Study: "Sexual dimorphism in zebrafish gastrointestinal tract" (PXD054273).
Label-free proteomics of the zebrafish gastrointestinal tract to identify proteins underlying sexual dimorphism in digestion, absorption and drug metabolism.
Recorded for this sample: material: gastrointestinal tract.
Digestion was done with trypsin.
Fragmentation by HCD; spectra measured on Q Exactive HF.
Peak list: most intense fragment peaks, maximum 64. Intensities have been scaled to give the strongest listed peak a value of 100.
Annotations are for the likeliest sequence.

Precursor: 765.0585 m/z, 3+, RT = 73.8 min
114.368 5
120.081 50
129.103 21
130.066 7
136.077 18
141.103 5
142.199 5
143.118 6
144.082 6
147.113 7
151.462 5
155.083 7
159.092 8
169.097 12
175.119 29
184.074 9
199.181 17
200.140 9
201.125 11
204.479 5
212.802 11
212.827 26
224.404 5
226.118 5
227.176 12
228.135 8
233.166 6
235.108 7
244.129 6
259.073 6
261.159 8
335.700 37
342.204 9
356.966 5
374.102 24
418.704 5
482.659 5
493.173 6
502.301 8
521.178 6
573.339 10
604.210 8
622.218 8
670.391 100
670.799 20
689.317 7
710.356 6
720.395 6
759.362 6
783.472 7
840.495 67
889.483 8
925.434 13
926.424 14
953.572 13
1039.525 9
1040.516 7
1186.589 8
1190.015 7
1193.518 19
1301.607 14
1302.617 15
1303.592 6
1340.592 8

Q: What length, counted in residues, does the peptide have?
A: Peptide length = 20 residues.

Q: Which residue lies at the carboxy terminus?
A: Arginine, symbol R.

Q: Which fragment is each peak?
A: 120.081 (immonium F), 141.103 (internal-PA-28), 169.097 (internal-PA), 175.119 (y1), 233.166 (internal-FL-28), 244.129 (internal-DK), 259.073 (b2), 261.159 (internal-FL), 335.700 (y6^2), 374.102 (b3), 493.173 (a4), 502.301 (y4), 521.178 (b4), 573.339 (y5), 604.210 (b5-18), 622.218 (b5), 670.391 (y6), 670.799 (b11^2), 783.472 (y7), 840.495 (y8), 953.572 (y9), 1193.518 (b10), 1340.592 (b11)

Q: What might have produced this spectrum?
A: [Gln->pyro-Glu]-QM[Oxidation]DFTLDKTNFLGLPALVDR
Reliability: 99%
Competing matches: none

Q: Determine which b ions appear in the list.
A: b2, b3, b4, b5, b10 and b11.